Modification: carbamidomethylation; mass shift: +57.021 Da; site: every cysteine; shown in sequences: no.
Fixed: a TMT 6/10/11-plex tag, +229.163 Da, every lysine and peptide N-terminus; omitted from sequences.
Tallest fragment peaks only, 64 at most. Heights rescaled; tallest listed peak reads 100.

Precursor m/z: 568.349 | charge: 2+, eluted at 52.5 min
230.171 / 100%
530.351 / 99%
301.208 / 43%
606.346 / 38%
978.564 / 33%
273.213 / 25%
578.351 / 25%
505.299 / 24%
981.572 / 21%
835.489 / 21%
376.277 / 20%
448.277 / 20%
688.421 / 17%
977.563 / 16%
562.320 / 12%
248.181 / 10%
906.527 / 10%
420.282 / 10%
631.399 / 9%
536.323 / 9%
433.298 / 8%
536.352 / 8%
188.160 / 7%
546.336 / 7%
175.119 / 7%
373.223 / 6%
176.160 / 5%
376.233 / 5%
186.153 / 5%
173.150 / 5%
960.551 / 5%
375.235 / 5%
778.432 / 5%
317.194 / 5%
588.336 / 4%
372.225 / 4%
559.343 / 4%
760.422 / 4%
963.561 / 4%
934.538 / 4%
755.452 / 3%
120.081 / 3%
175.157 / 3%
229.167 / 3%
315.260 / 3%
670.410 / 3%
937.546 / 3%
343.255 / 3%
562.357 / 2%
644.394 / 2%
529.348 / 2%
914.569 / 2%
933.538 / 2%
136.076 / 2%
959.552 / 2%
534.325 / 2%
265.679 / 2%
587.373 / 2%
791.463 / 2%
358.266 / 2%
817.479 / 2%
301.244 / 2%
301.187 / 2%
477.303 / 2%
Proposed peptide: AFGTPGK [0.99]
Elemental formula: C47[13C]8H88N10[15N]2O13
Calculated mass: 1134.6803 Da
Matched intensity: 67%
Bonds covered: 6 of 6
Fragment matches: 376.277 [y(1)], 433.298 [y(2)], 530.351 [y(3)], 631.399 [y(4)], 688.421 [y(5)], 835.489 [y(6)], 301.208 [b(1)], 448.277 [b(2)], 505.299 [b(3)], 606.346 [b(4)], 760.422 [b(6)], 358.266 [y(1)-H2O], 670.410 [y(5)-H2O], 817.479 [y(6)-H2O], 588.336 [b(4)-H2O], 273.213 [a(1)], 420.282 [a(2)], 477.303 [a(3)], 578.351 [a(4)], 559.343 [precursor-H2O++], 120.081 [imm(F)], 230.171 [intact tag]

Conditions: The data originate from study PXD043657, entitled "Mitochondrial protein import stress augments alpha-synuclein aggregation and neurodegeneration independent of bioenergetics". The origin of the sample is Mus musculus. Recorded for this sample: material: spinal cord, Triton X-100 insoluble fraction; extract: 0.5% Triton X-100 insoluble fraction. The protein sample was treated with trypsin for digestion. Source instrument: Orbitrap Fusion Lumos.